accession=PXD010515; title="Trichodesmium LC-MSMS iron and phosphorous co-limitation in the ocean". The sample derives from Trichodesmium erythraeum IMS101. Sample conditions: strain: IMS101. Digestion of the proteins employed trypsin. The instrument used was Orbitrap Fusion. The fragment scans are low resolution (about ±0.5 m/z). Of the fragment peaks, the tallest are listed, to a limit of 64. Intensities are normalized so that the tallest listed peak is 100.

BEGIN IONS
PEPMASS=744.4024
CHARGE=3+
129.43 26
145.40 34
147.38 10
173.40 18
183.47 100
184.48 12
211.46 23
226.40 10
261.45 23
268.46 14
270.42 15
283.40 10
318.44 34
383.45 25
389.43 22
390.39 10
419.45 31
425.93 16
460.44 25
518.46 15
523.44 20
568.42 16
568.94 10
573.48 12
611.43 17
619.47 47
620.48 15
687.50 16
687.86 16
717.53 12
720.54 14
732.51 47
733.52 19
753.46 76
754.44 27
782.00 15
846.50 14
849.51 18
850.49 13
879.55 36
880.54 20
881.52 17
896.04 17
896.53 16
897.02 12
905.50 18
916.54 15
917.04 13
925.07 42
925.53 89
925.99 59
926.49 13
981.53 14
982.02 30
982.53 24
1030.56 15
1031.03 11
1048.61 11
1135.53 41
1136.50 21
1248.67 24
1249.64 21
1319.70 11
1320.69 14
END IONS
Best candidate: IQGVAAIDEAKPGTLSYIEGAK [0.65] or none of these [0.35]
Measured neutral mass: 2230.185 Da
Labelled peaks: 732.51 y14^2+; 1135.53 y11; 879.55 b9-H2O; 1136.50 y11 M+1; 905.50 b18-H2O^2+; 568.42 y11^2+; 846.50 y16^2+; 981.53 y9